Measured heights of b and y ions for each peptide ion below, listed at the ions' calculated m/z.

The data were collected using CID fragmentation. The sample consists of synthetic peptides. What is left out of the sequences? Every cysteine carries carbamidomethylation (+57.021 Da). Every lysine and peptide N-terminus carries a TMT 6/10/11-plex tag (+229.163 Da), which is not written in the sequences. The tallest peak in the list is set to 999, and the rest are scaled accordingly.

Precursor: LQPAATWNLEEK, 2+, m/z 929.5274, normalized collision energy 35
• 343.254 / 360 "b1"
• 376.276 / 170 "y1"
• 471.313 / 679 "b2"
• 505.318 / 190 "y2"
• 568.366 / 20 "b3"
• 610.330 / 10 "y8^2"
• 634.361 / 130 "y3"
• 639.403 / 170 "b4"
• 694.375 / 30 "y10^2"
• 710.440 / 200 "b5"
• 747.445 / 120 "y4"
• 758.404 / 30 "y11^2"
• 811.488 / 170 "b6"
• 861.488 / 200 "y5"
• 997.567 / 70 "b7"
• 1047.567 / 200 "y6"
• 1111.610 / 90 "b8"
• 1148.615 / 220 "y7"
• 1219.652 / 180 "y8"
• 1224.694 / 90 "b9"
• 1290.689 / 70 "y9"
• 1353.736 / 160 "b10"
• 1387.742 / 999 "y10"
• 1482.779 / 140 "b11"
• 1515.800 / 150 "y11"

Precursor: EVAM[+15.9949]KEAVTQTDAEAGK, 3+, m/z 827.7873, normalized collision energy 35
• 359.213 / 100 "b1"
• 376.276 / 60 "y1"
• 433.297 / 310 "y2"
• 458.281 / 120 "b2"
• 504.334 / 460 "y3"
• 517.309 / 40 "b5^2"
• 529.318 / 60 "b3"
• 575.301 / 10 "y9^2"
• 581.831 / 200 "b6^2"
• 617.349 / 260 "b7^2"
• 633.377 / 290 "y4"
• 666.883 / 500 "b8^2"
• 676.354 / 60 "b4"
• 704.414 / 809 "y5"
• 717.407 / 170 "b9^2"
• 724.875 / 10 "y12^2"
• 781.437 / 260 "b10^2"
• 819.441 / 310 "y6"
• 889.474 / 999 "b12^2"
• 903.504 / 70 "y13^2"
• 920.489 / 310 "y7"
• 924.992 / 290 "b13^2"
• 977.022 / 50 "y14^2"
• 989.514 / 569 "b14^2"
• 1012.540 / 80 "y15^2"
• 1025.032 / 430 "b15^2"
• 1033.612 / 10 "b5"
• 1048.547 / 120 "y8"
• 1053.543 / 110 "b16^2"
• 1062.075 / 170 "y16^2"
• 1149.595 / 380 "y9"
• 1162.654 / 290 "b6"
• 1248.663 / 90 "y10"
• 1319.700 / 100 "y11"
• 1332.760 / 40 "b8"
• 1448.743 / 10 "y12"

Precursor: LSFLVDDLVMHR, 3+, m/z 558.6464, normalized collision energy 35
• 175.119 / 70 "y1"
• 271.647 / 50 "y4^2"
• 312.178 / 170 "y2"
• 328.189 / 140 "y5^2"
• 343.254 / 20 "b1"
• 385.703 / 180 "y6^2"
• 430.286 / 40 "b2"
• 443.218 / 909 "y3"
• 492.750 / 180 "y8^2"
• 542.287 / 689 "y4"
• 549.292 / 70 "y9^2"
• 577.355 / 340 "b3"
• 655.371 / 160 "y5"
• 690.439 / 999 "b4"
• 750.410 / 150 "b11^2"
• 770.398 / 170 "y6"
• 789.507 / 190 "b5"
• 885.425 / 340 "y7"
• 904.534 / 110 "b6"
• 984.493 / 70 "y8"
• 1019.561 / 350 "b7"
• 1132.645 / 80 "b8"
• 1231.714 / 10 "b9"
• 1362.754 / 10 "b10"

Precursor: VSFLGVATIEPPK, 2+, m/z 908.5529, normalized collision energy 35
• 329.239 / 50 "b1"
• 376.276 / 460 "y1"
• 416.271 / 70 "b2"
• 473.328 / 140 "y2"
• 563.339 / 160 "b3"
• 570.381 / 999 "y3"
• 676.423 / 220 "b4"
• 699.424 / 170 "y4"
• 700.921 / 50 "y11^2"
• 733.445 / 270 "b5"
• 812.508 / 70 "y5"
• 832.513 / 480 "b6"
• 913.556 / 60 "y6"
• 984.593 / 230 "y7"
• 1004.598 / 180 "b8"
• 1083.661 / 40 "y8"
• 1117.682 / 90 "b9"
• 1140.683 / 160 "y9"
• 1246.724 / 779 "b10"
• 1253.767 / 50 "y10"
• 1343.777 / 20 "b11"
• 1400.835 / 20 "y11"
• 1487.867 / 40 "y12"

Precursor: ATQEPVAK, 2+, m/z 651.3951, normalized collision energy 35
• 301.207 / 130 "b1"
• 376.276 / 210 "y1"
• 402.255 / 110 "b2"
• 447.313 / 180 "y2"
• 450.771 / 30 "y6^2"
• 501.295 / 20 "y7^2"
• 530.314 / 280 "b3"
• 546.381 / 40 "y3"
• 643.434 / 999 "y4"
• 659.356 / 420 "b4"
• 756.409 / 30 "b5"
• 772.477 / 140 "y5"
• 855.477 / 150 "b6"
• 900.535 / 120 "y6"
• 926.514 / 160 "b7"
• 1001.583 / 240 "y7"

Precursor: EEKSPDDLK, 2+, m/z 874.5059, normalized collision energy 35
• 359.213 / 539 "b1"
• 360.210 / 90 "y4^2"
• 376.276 / 30 "y1"
• 488.255 / 979 "b2"
• 489.360 / 220 "y2"
• 572.816 / 120 "b6^2"
• 604.387 / 210 "y3"
• 630.882 / 250 "y7^2"
• 686.872 / 40 "b8^2"
• 719.414 / 999 "y4"
• 845.513 / 290 "b3"
• 1144.625 / 10 "b6"
• 1260.756 / 330 "y7"
• 1372.736 / 60 "b8"
• 1389.799 / 210 "y8"

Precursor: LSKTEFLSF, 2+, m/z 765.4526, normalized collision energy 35
• 582.855 / 999 "b6^2"
• 639.397 / 979 "b7^2"
• 682.913 / 619 "b8^2"
• 743.361 / 30 "y6"
• 787.544 / 20 "b3"
• 888.592 / 20 "b4"
• 1017.634 / 60 "b5"
• 1100.619 / 30 "y7"
• 1164.703 / 50 "b6"
• 1187.651 / 120 "y8"
• 1277.787 / 20 "b7"

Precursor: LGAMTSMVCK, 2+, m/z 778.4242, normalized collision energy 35
• 343.254 / 420 "b1"
• 376.276 / 380 "y1"
• 400.276 / 420 "b2"
• 427.227 / 10 "y5^2"
• 471.313 / 779 "b3"
• 536.306 / 879 "y2"
• 602.353 / 649 "b4"
• 635.375 / 549 "y3"
• 703.401 / 430 "b5"
• 766.415 / 370 "y4"
• 790.433 / 250 "b6"
• 853.447 / 649 "y5"
• 921.474 / 470 "b7"
• 954.495 / 949 "y6"
• 1020.542 / 649 "b8"
• 1085.536 / 579 "y7"
• 1156.573 / 240 "y8"
• 1180.573 / 230 "b9"
• 1213.594 / 999 "y9"

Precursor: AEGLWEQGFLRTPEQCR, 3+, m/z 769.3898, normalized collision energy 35
• 301.207 / 121 "b1"
• 335.150 / 30 "y2"
• 430.250 / 242 "b2"
• 463.208 / 394 "y3"
• 473.730 / 61 "y7^2"
• 487.271 / 182 "b3"
• 530.272 / 61 "y8^2"
• 592.251 / 91 "y4"
• 600.355 / 545 "b4"
• 603.806 / 61 "y9^2"
• 632.317 / 91 "y10^2"
• 689.304 / 484 "y5"
• 696.346 / 969 "y11^2"
• 758.909 / 333 "b11^2"
• 760.867 / 212 "y12^2"
• 786.435 / 363 "b5"
• 790.351 / 394 "y6"
• 809.433 / 303 "b12^2"
• 853.907 / 151 "y13^2"
• 857.959 / 61 "b13^2"
• 910.449 / 91 "y14^2"
• 915.477 / 696 "b6"
• 922.481 / 999 "b14^2"
• 938.960 / 757 "y15^2"
• 986.510 / 394 "b15^2"
• 1003.481 / 363 "y16^2"
• 1043.536 / 272 "b7"
• 1066.525 / 424 "b16^2"
• 1100.557 / 151 "b8"
• 1247.626 / 151 "b9"
• 1360.710 / 61 "b10"

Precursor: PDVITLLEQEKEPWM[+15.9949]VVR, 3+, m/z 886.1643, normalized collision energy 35
• 442.250 / 583 "b2"
• 541.318 / 166 "b3"
• 645.366 / 166 "y8^2"
• 654.402 / 166 "b4"
• 755.450 / 83 "b5"
• 773.916 / 166 "y10^2"
• 803.423 / 250 "y6"
• 868.534 / 166 "b6"
• 927.535 / 999 "b12^2"
• 981.618 / 166 "b7"
• 1002.045 / 83 "y14^2"
• 1058.587 / 166 "y15^2"
• 1069.101 / 166 "b14^2"
• 1108.122 / 666 "y16^2"
• 1110.661 / 416 "b8"
• 1241.687 / 250 "b17^2"
• 1367.762 / 83 "b10"

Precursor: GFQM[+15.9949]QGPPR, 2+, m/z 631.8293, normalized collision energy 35
• 369.224 / 333 "y3"
• 426.246 / 333 "y4"
• 562.319 / 333 "b3"
• 837.413 / 333 "b5"
• 894.434 / 999 "b6"